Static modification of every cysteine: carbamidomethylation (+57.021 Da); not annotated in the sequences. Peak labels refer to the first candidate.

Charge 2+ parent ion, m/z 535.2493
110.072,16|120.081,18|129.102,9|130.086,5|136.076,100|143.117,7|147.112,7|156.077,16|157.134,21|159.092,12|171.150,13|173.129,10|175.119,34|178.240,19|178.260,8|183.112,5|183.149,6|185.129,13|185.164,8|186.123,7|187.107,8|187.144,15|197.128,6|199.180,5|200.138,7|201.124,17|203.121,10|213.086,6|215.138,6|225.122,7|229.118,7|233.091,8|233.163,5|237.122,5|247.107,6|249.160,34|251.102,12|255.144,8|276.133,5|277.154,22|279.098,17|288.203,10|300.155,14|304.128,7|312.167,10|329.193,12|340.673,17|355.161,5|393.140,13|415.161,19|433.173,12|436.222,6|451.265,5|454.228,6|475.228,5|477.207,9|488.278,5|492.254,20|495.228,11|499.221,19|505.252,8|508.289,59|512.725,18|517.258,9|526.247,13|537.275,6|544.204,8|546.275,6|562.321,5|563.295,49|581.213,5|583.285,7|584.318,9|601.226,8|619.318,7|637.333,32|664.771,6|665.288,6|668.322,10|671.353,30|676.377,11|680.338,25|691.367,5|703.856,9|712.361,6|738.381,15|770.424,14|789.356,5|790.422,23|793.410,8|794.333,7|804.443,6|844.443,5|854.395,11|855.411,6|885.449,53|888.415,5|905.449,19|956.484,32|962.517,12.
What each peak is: 136.08 immonium Y; 508.29 y4; 175.12 y1; 637.33 y5; 415.16 b4-H2O; 738.38 y6; 526.25 prec-H2O^2; 433.17 b4; 288.20 y2; 544.20 b5-H2O; 601.23 b6-H2O; 619.32 y5-H2O; 304.13 a3; 451.27 y3
Potential peptides: {"(pyro)-QGYTEGYLR": "99%"}
Mods: cyclisation to pyroglutamate on the N-terminus | Calculated monoisotopic mass: 1068.4876 Da | Matched intensity: 25% | Cleavages seen: 6 of 8 | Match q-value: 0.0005 | Neutral mass: 1068.484 Da | Order not fixed by the main ion series: Q1-Y3

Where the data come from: Species sampled: Moorella thermoacetica ATCC 39073. Sample details: strain: ATCC 39073. Proteins were subjected to digestion with trypsin. Fragmentation: HCD; instrument: Orbitrap Fusion Lumos.